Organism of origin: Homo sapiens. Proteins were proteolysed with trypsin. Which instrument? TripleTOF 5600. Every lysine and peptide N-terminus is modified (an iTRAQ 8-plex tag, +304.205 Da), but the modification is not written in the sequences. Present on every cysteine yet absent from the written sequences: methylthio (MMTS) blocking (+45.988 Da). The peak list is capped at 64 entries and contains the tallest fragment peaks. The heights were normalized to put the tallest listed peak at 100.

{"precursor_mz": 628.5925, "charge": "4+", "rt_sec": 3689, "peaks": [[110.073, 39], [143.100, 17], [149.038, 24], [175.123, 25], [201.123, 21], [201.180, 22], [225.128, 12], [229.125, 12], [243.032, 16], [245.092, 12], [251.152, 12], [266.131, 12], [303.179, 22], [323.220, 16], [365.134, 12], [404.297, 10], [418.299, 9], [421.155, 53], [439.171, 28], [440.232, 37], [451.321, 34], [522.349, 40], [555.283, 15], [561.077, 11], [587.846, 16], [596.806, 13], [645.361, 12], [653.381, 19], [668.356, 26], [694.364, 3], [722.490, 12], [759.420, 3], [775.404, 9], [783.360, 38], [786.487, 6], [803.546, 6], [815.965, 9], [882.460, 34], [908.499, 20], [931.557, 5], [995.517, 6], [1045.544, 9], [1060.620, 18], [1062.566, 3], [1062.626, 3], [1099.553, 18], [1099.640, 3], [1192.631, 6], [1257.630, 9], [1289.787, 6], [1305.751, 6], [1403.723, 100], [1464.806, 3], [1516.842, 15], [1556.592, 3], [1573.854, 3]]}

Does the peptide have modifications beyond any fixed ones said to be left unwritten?
No, none.

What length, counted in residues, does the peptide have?
The peptide has 18 residues.

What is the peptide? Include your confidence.
TRLQQELDDLLVDLDHQR
Reliability: confident

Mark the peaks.
303.179 y2, 440.232 y3, 668.356 y5, 783.360 y6, 882.460 y7, 995.517 y8, 931.557 b5, 1060.620 b6, 1403.723 b9, 1516.842 b10, 786.487 b4-NH3, 110.073 immonium H

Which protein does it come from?
Myosin-9 (MYH9, P35579), residues 1416 to 1433.